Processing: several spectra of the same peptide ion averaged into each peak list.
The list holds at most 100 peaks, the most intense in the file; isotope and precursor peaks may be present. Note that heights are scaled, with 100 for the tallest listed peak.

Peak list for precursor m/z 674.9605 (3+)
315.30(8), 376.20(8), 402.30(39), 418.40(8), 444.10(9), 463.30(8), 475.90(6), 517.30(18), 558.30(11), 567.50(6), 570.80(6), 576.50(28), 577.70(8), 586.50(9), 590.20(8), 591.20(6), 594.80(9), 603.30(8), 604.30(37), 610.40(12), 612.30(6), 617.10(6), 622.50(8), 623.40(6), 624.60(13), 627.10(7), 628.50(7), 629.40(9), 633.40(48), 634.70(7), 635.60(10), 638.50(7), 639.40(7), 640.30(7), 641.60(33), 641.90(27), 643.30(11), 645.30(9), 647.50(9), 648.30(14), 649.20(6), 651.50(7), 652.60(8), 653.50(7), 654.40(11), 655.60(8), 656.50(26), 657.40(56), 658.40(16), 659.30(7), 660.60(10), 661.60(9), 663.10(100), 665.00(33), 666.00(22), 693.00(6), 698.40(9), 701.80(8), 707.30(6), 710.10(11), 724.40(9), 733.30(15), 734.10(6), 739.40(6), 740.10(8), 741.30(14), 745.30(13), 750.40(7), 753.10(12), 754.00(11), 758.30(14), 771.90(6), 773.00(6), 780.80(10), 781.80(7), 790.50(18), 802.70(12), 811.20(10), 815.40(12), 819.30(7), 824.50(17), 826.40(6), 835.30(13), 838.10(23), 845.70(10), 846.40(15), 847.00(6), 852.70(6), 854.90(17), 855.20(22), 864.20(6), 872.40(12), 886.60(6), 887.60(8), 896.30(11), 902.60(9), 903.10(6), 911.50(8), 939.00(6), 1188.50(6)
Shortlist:
#1 NSIENSLNSNDC(cam)ASDPASK 0.99
Modified residues: carbamidomethylation on C12 | Elemental formula: C78H127N25O36S | Calculated mass: 2021.8596 Da | Matched intensity: 32% | Cleavages seen: 13 of 18 | Residues the ladder does not order: N1-S2, S9-N10, C12-A13, P16-S18
Peak annotations:
- 315.30: b3
- 402.30: y4
- 444.10: b4
- 475.90: y9^2
- 517.30: y5
- 558.30: b5
- 576.50: y11^2
- 594.80: b11^2
- 604.30: y6
- 633.40: y12^2
- 645.30: b6
- 657.40: y7-H2O
- 658.40: y7-H2O+i
- 733.30: y14^2
- 741.30: b7-NH3
- 758.30: b7
- 790.50: y15^2
- 835.30: y8
- 854.90: y16^2
- 872.40: b8
- 911.50: y17^2
- 939.00: b18^2
- 1188.50: b11

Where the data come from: This one is from Rattus norvegicus. Fragmentation technique: CID. Fragment m/z values are accurate only to about 0.5.